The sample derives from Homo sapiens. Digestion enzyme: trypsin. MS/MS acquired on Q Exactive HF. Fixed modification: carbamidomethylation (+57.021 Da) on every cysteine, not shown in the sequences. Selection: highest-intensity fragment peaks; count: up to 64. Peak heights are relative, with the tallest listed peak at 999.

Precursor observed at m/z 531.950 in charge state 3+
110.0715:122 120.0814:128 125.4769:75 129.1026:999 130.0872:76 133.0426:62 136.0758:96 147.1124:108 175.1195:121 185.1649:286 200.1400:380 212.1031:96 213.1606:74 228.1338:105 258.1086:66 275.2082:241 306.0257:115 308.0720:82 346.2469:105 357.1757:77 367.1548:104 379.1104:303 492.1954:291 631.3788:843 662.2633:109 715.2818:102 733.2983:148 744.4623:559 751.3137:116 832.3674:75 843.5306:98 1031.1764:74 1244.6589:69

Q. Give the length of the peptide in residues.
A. Peptide length = 15 residues.

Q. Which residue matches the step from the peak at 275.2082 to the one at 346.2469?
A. The distance between the peaks is 71.0387, which fits the residue mass of alanine (A), 71.0371.

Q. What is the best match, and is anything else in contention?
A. CM[Oxidation]ALSTAVLVGEAKK [99%]

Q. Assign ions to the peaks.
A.
| m/z | ion |
|---|---|
| 129.10 | y1-H2O |
| 130.09 | y1-NH3 |
| 133.04 | a1 |
| 147.11 | y1 |
| 185.16 | internal VL-CO |
| 200.14 | internal AK |
| 213.16 | internal VL |
| 258.11 | internal GEA |
| 275.21 | y2 |
| 308.07 | b2 |
| 346.25 | y3 |
| 357.18 | internal VGEA |
| 379.11 | b3 |
| 492.20 | b4 |
| 631.38 | y6 |
| 662.26 | b6-H2O |
| 733.30 | b7-H2O |
| 744.46 | y7 |
| 751.31 | b7 |
| 832.37 | b8-H2O |
| 843.53 | y8 |

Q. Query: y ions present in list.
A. y1, y2, y3, y6, y7 and y8.